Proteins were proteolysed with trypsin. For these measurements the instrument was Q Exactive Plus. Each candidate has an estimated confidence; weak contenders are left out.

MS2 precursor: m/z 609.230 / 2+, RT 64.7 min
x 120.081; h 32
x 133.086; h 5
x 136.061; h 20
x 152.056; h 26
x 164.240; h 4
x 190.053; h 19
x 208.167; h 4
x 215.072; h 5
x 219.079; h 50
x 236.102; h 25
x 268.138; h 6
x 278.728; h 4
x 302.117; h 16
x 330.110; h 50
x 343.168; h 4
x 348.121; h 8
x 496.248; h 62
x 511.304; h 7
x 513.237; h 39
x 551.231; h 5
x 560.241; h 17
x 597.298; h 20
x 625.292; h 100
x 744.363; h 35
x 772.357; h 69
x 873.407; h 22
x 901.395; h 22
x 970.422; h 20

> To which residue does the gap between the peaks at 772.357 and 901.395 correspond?
A residue mass of 129.043, that of glutamate (E), matches the observed gap of 129.038.

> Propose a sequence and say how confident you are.
- (pyro)-QRIDEFES(ph)M 99%

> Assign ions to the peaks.
120.081,imm(F)
219.079,y2-H3PO4
268.138,b2
348.121,y3-H3PO4
496.248,b4
560.241,prec-H3PO4++
597.298,a5
625.292,b5
744.363,a6
772.357,b6
873.407,a7
901.395,b7
970.422,b8-H3PO4

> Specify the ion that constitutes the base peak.
Ion b5 is the peak at m/z 625.292: the first 5 residues (QRIDE), charge 1+.

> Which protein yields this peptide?
Ermin (ERMN, Q8TAM6), residues 273 to 281; number of other genes with the same peptide: 1.

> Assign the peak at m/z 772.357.
m/z 772.357 = b6; the first 6 residues (QRIDEF), charge 1+.

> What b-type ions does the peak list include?
b2, b4, b5, b6 and b7.